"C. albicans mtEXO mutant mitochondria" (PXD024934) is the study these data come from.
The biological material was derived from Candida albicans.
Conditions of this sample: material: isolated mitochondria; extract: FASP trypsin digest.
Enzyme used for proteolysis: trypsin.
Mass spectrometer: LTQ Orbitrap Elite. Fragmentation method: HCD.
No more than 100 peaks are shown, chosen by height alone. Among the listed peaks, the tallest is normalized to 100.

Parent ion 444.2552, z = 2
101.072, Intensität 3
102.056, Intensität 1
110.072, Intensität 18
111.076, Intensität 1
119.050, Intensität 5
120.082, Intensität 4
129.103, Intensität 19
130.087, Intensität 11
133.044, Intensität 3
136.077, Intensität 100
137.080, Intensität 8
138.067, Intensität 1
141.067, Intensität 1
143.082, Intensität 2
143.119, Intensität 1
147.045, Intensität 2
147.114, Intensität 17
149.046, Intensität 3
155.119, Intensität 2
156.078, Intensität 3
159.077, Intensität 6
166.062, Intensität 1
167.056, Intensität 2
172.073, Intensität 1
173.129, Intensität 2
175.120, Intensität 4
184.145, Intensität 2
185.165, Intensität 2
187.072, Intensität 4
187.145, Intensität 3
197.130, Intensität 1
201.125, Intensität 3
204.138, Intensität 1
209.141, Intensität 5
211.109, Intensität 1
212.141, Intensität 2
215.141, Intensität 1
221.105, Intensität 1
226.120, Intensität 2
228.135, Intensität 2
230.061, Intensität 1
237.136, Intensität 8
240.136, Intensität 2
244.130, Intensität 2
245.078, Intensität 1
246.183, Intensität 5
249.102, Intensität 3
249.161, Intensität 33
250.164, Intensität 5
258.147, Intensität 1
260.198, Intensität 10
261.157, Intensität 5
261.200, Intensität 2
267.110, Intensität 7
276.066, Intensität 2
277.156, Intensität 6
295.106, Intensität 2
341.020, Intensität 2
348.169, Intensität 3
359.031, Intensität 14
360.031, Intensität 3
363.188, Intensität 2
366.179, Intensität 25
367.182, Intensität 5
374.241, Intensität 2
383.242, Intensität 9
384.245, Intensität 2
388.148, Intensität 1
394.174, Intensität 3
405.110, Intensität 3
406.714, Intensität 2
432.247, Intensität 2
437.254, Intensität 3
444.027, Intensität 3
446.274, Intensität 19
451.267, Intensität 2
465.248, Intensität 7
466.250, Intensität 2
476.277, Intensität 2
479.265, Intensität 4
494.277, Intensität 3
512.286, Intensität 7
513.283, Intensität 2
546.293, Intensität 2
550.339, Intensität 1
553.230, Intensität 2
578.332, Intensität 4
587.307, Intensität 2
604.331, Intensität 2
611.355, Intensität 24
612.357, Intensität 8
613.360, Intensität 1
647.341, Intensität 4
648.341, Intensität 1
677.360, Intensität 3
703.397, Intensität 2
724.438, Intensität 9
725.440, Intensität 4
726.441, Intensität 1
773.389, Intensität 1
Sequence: YLVEHVK
Estimated confidence: near certain
Also possible: none
Chemical formula: C42H66N10O11 | Calculated monoisotopic mass: 886.4913 Da | Precursor error: +5.2 ppm | Matched intensity: 65% | Backbone bonds with an ion: 6 of 6 | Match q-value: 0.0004 | Observed mass: 886.496 Da
Peaks accounted for: y1 +K at 147.114 | y2 +V at 246.183 | y3 +H at 383.242 | y4 +E at 512.286 | y5 +V at 611.355 | y6 +L at 724.438 | b2 +YL at 277.156 | y1-H2O at 129.103 | y1-NH3 at 130.087 | y4-H2O at 494.277 | a2 at 249.161 | int HV-CO at 209.141 | int HV at 237.136 | int EH-H2O at 249.102 | int EH at 267.110 | int VEH-H2O at 348.169 | int VEH at 366.179 | int VEHV at 465.248 | int LVEH at 479.265 | imm. E at 102.056 | imm. H at 110.072 | imm. Y at 136.077 | imm. H isotope at 111.076 | imm. Y isotope at 137.080 | a2 isotope at 250.164 | int VEH isotope at 367.182 | y3 isotope at 384.245 | int VEHV isotope at 466.250 | y5 isotope at 612.357 | y5 2nd isotope at 613.360 | y6 isotope at 725.440 | y6 2nd isotope at 726.441